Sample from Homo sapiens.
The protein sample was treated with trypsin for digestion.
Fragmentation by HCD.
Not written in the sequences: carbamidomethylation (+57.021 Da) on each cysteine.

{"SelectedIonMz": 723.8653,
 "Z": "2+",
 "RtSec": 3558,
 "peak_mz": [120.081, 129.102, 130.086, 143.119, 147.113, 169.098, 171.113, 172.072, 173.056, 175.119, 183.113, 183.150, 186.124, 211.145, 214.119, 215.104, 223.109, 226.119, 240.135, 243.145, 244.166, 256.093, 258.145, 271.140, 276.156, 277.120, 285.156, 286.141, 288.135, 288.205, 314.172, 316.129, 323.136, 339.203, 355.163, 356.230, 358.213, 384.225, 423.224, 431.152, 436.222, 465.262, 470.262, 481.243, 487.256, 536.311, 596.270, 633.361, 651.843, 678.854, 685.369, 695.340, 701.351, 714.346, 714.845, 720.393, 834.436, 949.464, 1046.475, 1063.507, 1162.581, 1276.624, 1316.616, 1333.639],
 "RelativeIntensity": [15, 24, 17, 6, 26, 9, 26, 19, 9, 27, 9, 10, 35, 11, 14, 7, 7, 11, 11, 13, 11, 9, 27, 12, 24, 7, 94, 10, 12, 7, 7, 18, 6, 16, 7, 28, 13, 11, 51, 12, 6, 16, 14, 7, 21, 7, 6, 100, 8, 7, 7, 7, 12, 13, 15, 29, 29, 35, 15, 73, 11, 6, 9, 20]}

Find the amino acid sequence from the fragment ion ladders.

Neutral precursor mass: 1445.716 Da, from m/z 723.8653 at charge 2+.

The y ladder begins at 19.018 (water plus a proton) and is read from the C-terminus:
y1 147.113: +128.095 = K
y2 276.156: +129.043 = E
y3 423.224: +147.068 = F
y4 536.311: +113.087 = L/I
y5 633.361: +97.050 = P
y6 720.393: +87.032 = S
y7 834.436: +114.043 = N
y8 949.464: +115.028 = D
y9 1063.507: +114.043 = N
y10 1162.581: +99.074 = V
y11 1276.624: +114.043 = N
y12 1333.639: +57.015 = G
Delta (MH+ - last y): 113.08 = L/I

b-ion ladder, read starting at the N-terminus, from a single proton (1.007):
b2 171.113: +170.106 = possibly A + V, or G + L/I (order not shown)
b3 285.156: +114.043 = N
b4 384.225: +99.069 = V

IGNVNDNSPLFEK, calculated mass 1445.715 Da, is the peptide that was matched. These steps cannot tell L from I.

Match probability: 99%
Fragment annotation: 147.113 (y1+), 276.156 (y2+), 423.224 (y3+), 536.311 (y4+), 633.361 (y5+), 720.393 (y6+), 834.436 (y7+), 949.464 (y8+), 1063.507 (y9+), 1162.581 (y10+), 1276.624 (y11+), 1333.639 (y12+), 171.113 (b2+), 285.156 (b3+), 384.225 (b4+), 129.102 (y1-H2O+), 130.086 (y1-NH3+), 258.145 (y2-H2O+), 1046.475 (y9-NH3+), 1316.616 (y12-NH3+), 481.243 (b5-NH3+), 596.270 (b6-NH3+), 143.119 (a2+), 356.230 (a4+), 172.072 (int. GN), 183.150 (int. PL-CO), 186.124 (int. NV-CO), 211.145 (int. PL), 214.119 (int. NV), 271.140 (int. GNV), 277.120 (int. FE), 358.213 (int. PLF), 431.152 (int. NDNS), 487.256 (int. PLFE), 120.081 (imm F)